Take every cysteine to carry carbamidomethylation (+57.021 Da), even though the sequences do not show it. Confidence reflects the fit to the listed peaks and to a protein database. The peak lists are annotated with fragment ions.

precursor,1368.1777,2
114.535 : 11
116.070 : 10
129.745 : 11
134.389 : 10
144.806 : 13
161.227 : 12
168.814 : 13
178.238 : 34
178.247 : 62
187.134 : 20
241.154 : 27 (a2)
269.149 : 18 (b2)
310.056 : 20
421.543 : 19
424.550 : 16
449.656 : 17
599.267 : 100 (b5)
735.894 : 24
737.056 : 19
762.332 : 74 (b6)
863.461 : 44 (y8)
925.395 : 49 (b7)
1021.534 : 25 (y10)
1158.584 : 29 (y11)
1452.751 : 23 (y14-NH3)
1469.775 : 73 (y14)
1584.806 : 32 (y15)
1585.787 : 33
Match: [+26.0157]-IESNEYYLIDPLTHSAPYLTNGAK [40%]; or none of these [60%]
Measured neutral mass: 2734.341 Da

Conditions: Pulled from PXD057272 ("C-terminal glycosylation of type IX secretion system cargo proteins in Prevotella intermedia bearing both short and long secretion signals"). Organism of origin: Prevotella intermedia ATCC 25611 = DSM 20706. Sample conditions: strain: ATCC 25611; medium: brain-heart infusion and tryptic soy broth with hemin, vitamin K and cysteine; time: 24 h growth. The digest was prepared with trypsin. The fragmentation method was HCD, and the measurements were made on Orbitrap Fusion Lumos.